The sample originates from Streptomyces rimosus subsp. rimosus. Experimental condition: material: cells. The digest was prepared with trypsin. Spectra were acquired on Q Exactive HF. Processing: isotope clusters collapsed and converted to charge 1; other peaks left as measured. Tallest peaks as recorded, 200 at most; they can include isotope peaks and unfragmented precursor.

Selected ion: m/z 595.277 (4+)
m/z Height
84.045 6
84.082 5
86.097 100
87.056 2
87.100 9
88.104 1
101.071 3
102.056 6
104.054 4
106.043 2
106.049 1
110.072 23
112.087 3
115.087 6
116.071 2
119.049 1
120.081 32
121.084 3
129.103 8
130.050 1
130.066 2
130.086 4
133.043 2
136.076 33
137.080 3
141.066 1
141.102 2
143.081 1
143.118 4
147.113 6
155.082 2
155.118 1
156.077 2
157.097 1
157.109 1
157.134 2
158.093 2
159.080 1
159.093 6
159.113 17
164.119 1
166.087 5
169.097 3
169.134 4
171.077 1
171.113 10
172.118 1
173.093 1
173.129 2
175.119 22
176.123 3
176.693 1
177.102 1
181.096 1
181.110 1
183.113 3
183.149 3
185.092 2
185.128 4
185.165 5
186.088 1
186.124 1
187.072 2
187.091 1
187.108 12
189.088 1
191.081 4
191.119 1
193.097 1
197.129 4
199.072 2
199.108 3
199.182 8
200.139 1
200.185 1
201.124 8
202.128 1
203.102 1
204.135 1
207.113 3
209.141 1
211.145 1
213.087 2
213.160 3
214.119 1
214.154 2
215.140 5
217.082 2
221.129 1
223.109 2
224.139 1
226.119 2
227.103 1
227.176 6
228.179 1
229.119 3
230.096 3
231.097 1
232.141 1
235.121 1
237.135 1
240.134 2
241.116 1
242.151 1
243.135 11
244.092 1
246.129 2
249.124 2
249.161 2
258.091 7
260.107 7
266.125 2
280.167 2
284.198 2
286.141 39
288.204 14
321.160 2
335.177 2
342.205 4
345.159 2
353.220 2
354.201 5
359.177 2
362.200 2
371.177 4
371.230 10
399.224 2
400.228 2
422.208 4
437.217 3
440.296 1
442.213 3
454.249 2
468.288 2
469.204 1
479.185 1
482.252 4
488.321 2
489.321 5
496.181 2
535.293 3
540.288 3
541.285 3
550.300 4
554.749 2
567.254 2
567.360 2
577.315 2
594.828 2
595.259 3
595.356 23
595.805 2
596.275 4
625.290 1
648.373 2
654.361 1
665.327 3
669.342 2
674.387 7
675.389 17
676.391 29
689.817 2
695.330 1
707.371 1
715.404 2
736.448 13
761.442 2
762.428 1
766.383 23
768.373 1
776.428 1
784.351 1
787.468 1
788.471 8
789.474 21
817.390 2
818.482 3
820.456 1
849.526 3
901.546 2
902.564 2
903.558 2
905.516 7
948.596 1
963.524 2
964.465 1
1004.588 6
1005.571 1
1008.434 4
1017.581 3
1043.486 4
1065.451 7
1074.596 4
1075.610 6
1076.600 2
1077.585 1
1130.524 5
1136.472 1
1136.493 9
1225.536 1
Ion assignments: [(84.045, "immonium E-18"), (86.097, "immonium L/I"), (87.100, "immonium L/I+i"), (88.104, "immonium L/I+2i"), (101.071, "a2"), (102.056, "immonium E"), (104.054, "immonium M"), (110.072, "immonium H"), (112.087, "immonium R-17"), (120.081, "immonium F"), (121.084, "immonium F+i"), (157.109, "y1-18"), (158.093, "y1-17"), (175.119, "y1"), (176.123, "y1+i"), (242.151, "GAI internal"), (244.092, "DGA internal"), (266.125, "b3"), (437.217, "y3"), (550.300, "y4"), (625.290, "b13^2"), (665.327, "y5"), (689.817, "b14^2"), (1008.434, "b10"), (1065.451, "b11"), (1136.493, "b12")]
Interpretation: GAHGERPGMDGAIEFSTDLFDR
Match probability: 90%
Alternatives: nothing close
Modified residues: none | Chemical formula: C101H152N30O35S | Monoisotopic mass: 2377.0757 Da | Matched intensity: 28% | Bond coverage: 10 of 21 | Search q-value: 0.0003 | Protein: Tyrocidine synthase 3 (tycC3, A0ABY3YY77) | Neutral mass: 2377.079 Da